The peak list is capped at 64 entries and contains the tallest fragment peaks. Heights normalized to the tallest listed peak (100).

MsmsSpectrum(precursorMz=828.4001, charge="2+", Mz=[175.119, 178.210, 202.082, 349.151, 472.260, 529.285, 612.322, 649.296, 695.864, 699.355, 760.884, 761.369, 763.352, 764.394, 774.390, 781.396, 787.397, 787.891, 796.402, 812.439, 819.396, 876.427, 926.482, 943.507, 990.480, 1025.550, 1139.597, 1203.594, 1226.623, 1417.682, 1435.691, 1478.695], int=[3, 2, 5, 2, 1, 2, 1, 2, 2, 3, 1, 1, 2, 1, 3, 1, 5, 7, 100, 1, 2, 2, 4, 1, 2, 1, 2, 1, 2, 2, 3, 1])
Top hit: not identified

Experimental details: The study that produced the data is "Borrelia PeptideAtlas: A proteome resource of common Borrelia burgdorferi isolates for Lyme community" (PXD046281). Organism of origin: Borreliella burgdorferi. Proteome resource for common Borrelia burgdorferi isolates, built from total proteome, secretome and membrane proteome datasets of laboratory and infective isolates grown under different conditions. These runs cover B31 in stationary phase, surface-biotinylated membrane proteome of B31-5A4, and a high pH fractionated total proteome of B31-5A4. Experimental condition: run type: fraction series; strain: B31-5A4; extract: total proteome, high pH reversed-phase fractionation; fraction: fraction 7.